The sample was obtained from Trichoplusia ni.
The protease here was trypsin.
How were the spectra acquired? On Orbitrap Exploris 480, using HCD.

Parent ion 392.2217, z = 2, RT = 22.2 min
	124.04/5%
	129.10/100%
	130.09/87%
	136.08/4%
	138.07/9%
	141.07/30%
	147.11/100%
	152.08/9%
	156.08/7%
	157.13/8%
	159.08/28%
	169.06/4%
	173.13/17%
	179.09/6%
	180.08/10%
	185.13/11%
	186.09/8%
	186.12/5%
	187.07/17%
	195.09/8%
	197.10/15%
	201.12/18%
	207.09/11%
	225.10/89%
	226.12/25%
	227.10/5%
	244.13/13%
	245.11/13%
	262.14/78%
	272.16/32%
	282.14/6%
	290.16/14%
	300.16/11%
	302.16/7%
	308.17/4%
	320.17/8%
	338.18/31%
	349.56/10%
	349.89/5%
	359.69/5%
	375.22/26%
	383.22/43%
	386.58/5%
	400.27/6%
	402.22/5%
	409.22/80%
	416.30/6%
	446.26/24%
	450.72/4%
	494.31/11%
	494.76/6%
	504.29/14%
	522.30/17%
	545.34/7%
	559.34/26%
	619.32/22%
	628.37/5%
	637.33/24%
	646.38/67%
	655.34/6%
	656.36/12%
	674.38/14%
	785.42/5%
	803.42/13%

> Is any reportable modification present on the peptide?
No, none.

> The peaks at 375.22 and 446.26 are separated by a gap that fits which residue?
The interval measures 71.04 and matches alanine (A), residue mass 71.04.

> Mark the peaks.
y1 (147.11) | y2 (262.14) | y3 (375.22) | y4 (446.26) | y5 (559.34) | y6 (646.38) | b2 (225.10) | b3 (338.18) | b4 (409.22) | b5 (522.30) | b6 (637.33) | y1-H2O (129.10) | y1-NH3 (130.09) | y2-H2O (244.13) | y2-NH3 (245.11) | y6-H2O (628.37) | b2-H2O (207.09) | b3-H2O (320.17) | b5-H2O (504.29) | b6-H2O (619.32) | a2 (197.10) | a5 (494.31) | parent-H2O^2+ (383.22) | internal-IA-CO (157.13) | internal-SI-CO (173.13) | internal-IA (185.13) | internal-SI (201.12) | internal-SIA (272.16) | internal-ALD (300.16)

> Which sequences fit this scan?
HSIALDK
Confidence in the match: 98%

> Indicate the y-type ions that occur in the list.
y1, y2, y3, y4, y5 and y6.

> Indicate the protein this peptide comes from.
ATPase family AAA domain-containing protein 1-like isoform X1 (LOC113497783, A0A7E5VYV5), residues 69 to 75 (shared; other genes: 1).

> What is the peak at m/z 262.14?
At m/z 262.14: y2, corresponding to the last 2 residues (DK), charge 1+.